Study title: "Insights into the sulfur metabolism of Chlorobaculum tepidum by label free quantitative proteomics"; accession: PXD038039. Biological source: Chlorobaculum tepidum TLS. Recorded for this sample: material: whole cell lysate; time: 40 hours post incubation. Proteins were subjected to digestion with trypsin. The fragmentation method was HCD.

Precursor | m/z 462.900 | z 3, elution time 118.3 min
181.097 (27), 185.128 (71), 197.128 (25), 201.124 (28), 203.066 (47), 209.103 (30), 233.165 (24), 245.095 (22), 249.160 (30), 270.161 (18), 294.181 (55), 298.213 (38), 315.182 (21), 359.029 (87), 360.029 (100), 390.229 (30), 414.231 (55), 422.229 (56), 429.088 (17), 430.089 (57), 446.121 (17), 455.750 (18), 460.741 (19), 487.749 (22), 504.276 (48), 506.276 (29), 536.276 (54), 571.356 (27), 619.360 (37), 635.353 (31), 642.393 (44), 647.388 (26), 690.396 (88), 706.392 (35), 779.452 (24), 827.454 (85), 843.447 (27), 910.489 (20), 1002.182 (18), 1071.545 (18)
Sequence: SDIPM[+15.9949]HALSMLR (almost certain)
Mods: oxidation on M5
Formula: C58H99N17O18S2
Cleavages seen: 7 of 11
From protein: Aconitate hydratase B (acn, Q8KEY9)
Organism: Chlorobaculum tepidum
Precursor neutral mass: 1385.678 Da
Peak assignments: b2 at 203.066 | y7²⁺ at 414.231 | y8-CH4SO²⁺ at 455.750 | y8²⁺ at 487.749 | y9-CH4SO²⁺ at 504.276 | y4 at 506.276 | y9²⁺ at 536.276 | y5 at 619.360 | y6 at 690.396 | y7 at 827.454 | y8-CH4SO at 910.489 | y9 at 1071.545